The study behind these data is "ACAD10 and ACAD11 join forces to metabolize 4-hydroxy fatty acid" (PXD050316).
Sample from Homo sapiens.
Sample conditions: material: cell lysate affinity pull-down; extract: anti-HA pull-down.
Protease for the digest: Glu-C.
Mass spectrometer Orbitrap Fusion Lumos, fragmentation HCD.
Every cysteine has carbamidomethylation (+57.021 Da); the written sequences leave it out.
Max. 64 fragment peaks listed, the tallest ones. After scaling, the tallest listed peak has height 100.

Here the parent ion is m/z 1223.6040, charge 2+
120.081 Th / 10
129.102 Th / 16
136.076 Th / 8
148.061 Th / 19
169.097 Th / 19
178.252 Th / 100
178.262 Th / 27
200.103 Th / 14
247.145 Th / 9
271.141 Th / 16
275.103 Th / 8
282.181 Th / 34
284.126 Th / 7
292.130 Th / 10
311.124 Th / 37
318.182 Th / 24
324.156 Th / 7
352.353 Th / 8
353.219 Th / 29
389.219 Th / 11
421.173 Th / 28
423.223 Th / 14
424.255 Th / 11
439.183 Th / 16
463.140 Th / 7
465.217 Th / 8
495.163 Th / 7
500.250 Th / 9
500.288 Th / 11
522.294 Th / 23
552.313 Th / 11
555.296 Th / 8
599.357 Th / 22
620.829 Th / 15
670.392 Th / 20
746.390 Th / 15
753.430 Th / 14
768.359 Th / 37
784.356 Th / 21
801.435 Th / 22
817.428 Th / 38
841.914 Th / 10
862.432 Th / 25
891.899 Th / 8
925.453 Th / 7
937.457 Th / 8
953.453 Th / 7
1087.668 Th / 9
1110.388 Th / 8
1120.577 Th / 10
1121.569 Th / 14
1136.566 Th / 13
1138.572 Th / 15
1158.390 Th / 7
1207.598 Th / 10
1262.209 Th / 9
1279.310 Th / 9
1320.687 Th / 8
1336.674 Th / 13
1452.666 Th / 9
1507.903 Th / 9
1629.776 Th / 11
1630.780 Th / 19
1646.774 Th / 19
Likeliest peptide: FVAM[+15.9949]PALAPPEVVMDPALAAQYE (prob. 90%)
PTMs: oxidation on M4
Calculated mass: 2445.1960 Da
Mass error: -1.0 ppm
Backbone bonds with an ion: 9 of 22
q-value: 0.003
Species: Homo sapiens
Residues whose order the peaks leave open: F1-V2, P5-L7, P9-D15, P16-A20
Annotated peaks: 817.428 b8, 311.124 y2, 282.181 int PAL, 353.219 int PALA, 421.173 y3-H2O, 862.432 y8, 318.182 b3, 522.294 int PPEVV, 1630.780 y15 isotope, 148.061 y1, 271.141 int AAQ, 439.183 y3, 746.390 b7, 753.430 b8-CH4SO, 423.223 int PPEV, 424.255 int PALAA, 1629.776 y15, 552.313 int PALAAQ, 120.081 Imm-F, 247.145 b2, 136.076 Imm-Y, 465.217 b4, 324.156 int PPE, 284.126 int DPA